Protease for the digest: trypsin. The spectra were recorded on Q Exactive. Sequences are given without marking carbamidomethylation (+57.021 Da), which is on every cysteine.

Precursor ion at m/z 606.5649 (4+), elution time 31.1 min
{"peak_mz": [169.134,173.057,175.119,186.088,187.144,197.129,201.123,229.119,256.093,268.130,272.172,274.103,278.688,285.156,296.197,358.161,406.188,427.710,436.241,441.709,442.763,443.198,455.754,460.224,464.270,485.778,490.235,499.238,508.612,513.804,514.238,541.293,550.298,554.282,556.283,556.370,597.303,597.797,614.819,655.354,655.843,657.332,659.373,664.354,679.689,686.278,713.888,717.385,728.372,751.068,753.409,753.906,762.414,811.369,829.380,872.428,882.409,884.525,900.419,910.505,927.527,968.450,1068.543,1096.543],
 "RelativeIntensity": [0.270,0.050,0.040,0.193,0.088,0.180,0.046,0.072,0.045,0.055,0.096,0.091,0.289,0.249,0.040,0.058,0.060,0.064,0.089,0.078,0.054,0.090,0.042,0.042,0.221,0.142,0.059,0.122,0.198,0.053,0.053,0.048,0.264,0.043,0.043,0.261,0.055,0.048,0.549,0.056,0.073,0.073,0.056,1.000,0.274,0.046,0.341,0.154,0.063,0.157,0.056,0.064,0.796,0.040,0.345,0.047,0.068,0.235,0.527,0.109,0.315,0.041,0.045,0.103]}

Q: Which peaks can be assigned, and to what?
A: 169.134 int. PV-28; 173.057 b2; 175.119 y1; 197.129 int. PV; 201.123 int. VE-28; 229.119 int. VE; 256.093 b3-18; 272.172 y2; 274.103 b3; 278.688 y4^2; 296.197 int. PVV; 358.161 int. VEE; 406.188 b8-18^2; 436.241 y7^2; 441.709 b9-18^2; 443.198 int. GRND; 485.778 y8^2; 490.235 b10-18^2; 499.238 b10^2; 508.612 y13^3; 541.293 y9-18^2; 550.298 y9^2; 554.282 int. PVVEE; 556.370 y4; 614.819 y10^2; 655.354 y11-18^2; 655.843 y11-17^2; 664.354 y11^2; 679.689 y18^3; 713.888 y12^2; 717.385 y19^3; 751.068 y20^3; 753.409 y13-18^2; 753.906 y13-17^2; 762.414 y13^2; 811.369 b8-18; 829.380 b8; 872.428 a9; 882.409 b9-18; 900.419 b9; 1068.543 a11; 1096.543 b11

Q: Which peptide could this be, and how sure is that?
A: GDTLGRNDAPVVEEVAEDKRPR (confident, 99%)

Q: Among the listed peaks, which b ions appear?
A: b2, b3, b8, b9, b10 and b11.

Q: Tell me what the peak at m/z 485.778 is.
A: The peak at m/z 485.778 is assigned to y8^2, which represents the last 8 residues (VAEDKRPR), charge 2+.

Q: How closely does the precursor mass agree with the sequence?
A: Theory gives m/z 606.5623; the error is then +4.3 ppm.